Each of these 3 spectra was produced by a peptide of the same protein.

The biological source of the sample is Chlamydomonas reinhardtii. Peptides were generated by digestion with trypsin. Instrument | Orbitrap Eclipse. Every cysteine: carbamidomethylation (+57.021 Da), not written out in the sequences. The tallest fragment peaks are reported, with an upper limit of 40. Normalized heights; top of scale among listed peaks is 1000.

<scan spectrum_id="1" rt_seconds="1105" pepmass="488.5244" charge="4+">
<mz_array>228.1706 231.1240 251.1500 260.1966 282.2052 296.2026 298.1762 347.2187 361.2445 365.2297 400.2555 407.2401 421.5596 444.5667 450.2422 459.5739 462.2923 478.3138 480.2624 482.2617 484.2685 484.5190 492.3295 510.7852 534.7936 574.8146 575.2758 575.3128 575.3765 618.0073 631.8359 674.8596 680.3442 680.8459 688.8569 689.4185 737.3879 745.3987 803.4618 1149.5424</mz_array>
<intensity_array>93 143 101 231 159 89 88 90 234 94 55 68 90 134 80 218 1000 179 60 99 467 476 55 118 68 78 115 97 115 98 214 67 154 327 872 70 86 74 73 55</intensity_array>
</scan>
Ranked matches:
- VKHLLYEHQNNITTLK 99%
Peaks accounted for:
y4	462.2923
b11^2+	688.8569
prec-17^4+ 13C	484.5190
prec-17^4+	484.2685
y11^2+	680.8459
y3	361.2445
y2	260.1966
b11^3+	459.5739
b10^2+	631.8359
b4	478.3138
b11-17^2+	680.3442
b8^2+	510.7852
y5	575.3765
HL internal	251.1500
y15^3+	618.0073
y14^3+	575.3128
b3	365.2297
b2	228.1706
b3-18	347.2187
b10^3+	421.5596
b5^2+	296.2026
y12^2+	737.3879
b9^2+	574.8146
b12^2+	745.3987
y7	803.4618
y6	689.4185
y9^2+	534.7936
KHLL internal	492.3295

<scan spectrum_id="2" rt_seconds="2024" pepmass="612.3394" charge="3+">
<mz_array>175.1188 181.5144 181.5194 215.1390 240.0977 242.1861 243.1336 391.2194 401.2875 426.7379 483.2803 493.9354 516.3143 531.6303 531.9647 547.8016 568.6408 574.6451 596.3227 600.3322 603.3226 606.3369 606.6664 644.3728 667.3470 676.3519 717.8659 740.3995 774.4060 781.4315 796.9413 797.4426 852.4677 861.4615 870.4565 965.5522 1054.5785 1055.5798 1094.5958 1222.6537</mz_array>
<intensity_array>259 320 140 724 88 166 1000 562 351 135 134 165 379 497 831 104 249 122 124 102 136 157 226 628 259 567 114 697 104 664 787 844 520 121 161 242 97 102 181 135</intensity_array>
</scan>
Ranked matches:
- LELKEQELAHQDIIR 99%
Peaks accounted for:
b2	243.1336
y13^2+ 13C	797.4426
y13^3+ 13C	531.9647
y13^2+	796.9413
a2	215.1390
y12^2+	740.3995
y6	781.4315
y5	644.3728
y11^2+	676.3519
y6^2+	391.2194
y7	852.4677
y13^3+	531.6303
y4	516.3143
y3	401.2875
y1	175.1188
y11-18^2+	667.3470
y8	965.5522
prec-17^3+	606.6664
y9	1094.5958
LK internal	242.1861
y12^3+	493.9354
b7	870.4565
prec-18^3+	606.3369
y10-17^2+	603.3226
y10	1222.6537
y7^2+	426.7379
y8^2+	483.2803
b10^2+	596.3227
y14^3+	574.6451
y14^2+	861.4615
b12^2+	717.8659
y9^2+	547.8016
b13^2+	774.4060
b9 13C	1055.5798
b9	1054.5785

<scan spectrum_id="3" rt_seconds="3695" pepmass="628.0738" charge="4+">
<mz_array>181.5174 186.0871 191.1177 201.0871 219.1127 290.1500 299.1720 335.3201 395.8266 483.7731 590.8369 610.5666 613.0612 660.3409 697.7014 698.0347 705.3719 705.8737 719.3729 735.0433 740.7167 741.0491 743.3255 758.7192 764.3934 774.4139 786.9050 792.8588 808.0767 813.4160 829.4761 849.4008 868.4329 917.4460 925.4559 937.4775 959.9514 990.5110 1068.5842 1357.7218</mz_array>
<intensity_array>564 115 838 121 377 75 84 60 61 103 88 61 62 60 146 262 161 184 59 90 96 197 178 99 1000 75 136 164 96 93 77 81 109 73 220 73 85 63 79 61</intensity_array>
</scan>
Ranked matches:
- AFAEIKNYYNDITHNNLDLIK 99%
Peaks accounted for:
y19^3+	764.3934
a2	191.1177
b2	219.1127
y17^3+ 13C	698.0347
y15^2+	925.4559
y18^3+ 13C	741.0491
y12^2+ 13C	705.8737
y12^2+	705.3719
y17^3+	697.7014
y13^2+	786.9050
AE internal	201.0871
y14^2+	868.4329
y8^2+	483.7731
y18^3+	740.7167
y20^3+	813.4160
y10^2+	590.8369
y7	829.4761
b7	774.4139
b3	290.1500
b8	937.4775

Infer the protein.
Dynein regulatory complex subunit 4 (DRC4, Q7XJ96).

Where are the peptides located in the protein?
VKHLLYEHQNNITTLK (101-116), LELKEQELAHQDIIR (146-160), AFAEIKNYYNDITHNNLDLIK (228-248).

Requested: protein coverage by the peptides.
The coverage comes to 52 of 471 residues, or 11%.